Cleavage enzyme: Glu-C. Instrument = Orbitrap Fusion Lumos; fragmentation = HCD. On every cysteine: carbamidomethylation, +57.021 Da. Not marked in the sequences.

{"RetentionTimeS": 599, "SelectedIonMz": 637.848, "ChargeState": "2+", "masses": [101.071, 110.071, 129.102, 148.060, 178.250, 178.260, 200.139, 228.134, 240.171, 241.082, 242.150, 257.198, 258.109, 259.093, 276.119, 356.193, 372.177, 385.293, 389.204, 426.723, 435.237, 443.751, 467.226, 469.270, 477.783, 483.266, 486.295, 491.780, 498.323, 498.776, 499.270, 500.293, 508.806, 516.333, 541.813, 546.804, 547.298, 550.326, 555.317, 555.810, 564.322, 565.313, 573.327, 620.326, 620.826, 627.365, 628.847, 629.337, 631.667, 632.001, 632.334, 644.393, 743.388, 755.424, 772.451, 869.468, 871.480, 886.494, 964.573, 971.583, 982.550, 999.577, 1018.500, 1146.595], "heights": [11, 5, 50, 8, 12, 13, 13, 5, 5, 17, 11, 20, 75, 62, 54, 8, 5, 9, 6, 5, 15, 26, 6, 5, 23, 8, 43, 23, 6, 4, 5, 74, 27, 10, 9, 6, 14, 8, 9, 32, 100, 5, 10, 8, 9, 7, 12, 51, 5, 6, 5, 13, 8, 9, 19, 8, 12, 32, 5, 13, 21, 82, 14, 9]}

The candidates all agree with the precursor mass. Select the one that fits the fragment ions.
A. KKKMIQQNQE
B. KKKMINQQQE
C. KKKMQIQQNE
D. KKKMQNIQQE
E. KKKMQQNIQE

Option E, KKKMQQNIQE. Matched b and y fragment ions: 10 for A, 10 for B, 8 for C, 11 for D and 15 for E.

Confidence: 99%
Fragment assignments: [(101.071, "imm(Q)"), (148.060, "y1"), (200.139, "internal NI-CO"), (228.134, "internal NI"), (240.171, "b2-NH3"), (242.150, "internal IQ"), (257.198, "b2"), (258.109, "y2-H2O"), (259.093, "y2-NH3"), (276.119, "y2"), (356.193, "internal QNI"), (372.177, "y3-NH3"), (385.293, "b3"), (389.204, "y3"), (435.237, "b7-NH3++"), (443.751, "b7++"), (491.780, "b8-NH3++"), (498.323, "b4-H2O"), (500.293, "b8++"), (516.333, "b4"), (555.317, "b9-H2O++"), (555.810, "b9-NH3++"), (564.322, "b9++"), (627.365, "b5-NH3"), (628.847, "precursor-H2O++"), (629.337, "precursor-NH3++"), (644.393, "b5"), (755.424, "b6-NH3"), (772.451, "b6"), (869.468, "b7-NH3"), (886.494, "b7"), (971.583, "a8"), (982.550, "b8-NH3"), (999.577, "b8"), (1018.500, "y8"), (1146.595, "y9")]